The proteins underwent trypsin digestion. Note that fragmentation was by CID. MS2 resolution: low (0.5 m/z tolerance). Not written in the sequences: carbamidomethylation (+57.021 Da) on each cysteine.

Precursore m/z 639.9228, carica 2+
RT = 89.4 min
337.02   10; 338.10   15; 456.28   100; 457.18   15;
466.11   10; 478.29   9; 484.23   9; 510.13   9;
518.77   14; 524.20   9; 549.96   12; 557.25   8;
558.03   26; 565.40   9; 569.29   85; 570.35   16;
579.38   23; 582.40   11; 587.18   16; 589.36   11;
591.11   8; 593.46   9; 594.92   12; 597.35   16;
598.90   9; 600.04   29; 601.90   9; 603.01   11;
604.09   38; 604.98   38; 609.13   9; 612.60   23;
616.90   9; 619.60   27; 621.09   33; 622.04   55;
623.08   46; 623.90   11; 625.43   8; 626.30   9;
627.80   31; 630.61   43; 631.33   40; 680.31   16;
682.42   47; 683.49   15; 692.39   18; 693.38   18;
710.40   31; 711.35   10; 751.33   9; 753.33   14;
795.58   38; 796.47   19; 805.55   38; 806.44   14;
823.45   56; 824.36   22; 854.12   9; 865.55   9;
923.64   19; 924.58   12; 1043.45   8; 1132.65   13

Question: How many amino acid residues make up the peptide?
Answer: Residues: 11.

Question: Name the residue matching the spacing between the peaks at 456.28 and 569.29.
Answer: Between the peaks lies a gap of 113.01, matching leucine or isoleucine (L/I), for which the residue mass is 113.08.

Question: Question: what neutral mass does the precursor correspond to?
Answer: The calculation (m/z − 1.00728) × 2 returns 1277.831 Da.

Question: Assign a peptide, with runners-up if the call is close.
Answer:
- ELLQLLLPVLK, probability 99%

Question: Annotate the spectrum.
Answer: y4 at 456.28 | y5 at 569.29 | y6 at 682.42 | y7 at 795.58 | y8 at 923.64 | b4 at 484.23 | b5 at 597.35 | b6 at 710.40 | b7 at 823.45 | b10 at 1132.65 | b3-H2O at 338.10 | b5-H2O at 579.38 | b6-H2O at 692.39 | precursor-H2O++ at 630.61 | y4 13C at 457.18 | y5 13C at 570.35 | y6 13C at 683.49 | b6 13C at 711.35 | y7 13C at 796.47 | b7 13C at 824.36 | y8 13C at 924.58

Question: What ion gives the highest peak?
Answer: The ion observed at m/z 456.28 is y4. It represents the last 4 residues (PVLK), charge 1+.

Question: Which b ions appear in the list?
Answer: b4, b5, b6, b7 and b10.

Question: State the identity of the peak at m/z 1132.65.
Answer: The m/z 1132.65 peak is b10, meaning the first 10 residues (ELLQLLLPVL), charge 1+.

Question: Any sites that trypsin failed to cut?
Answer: No.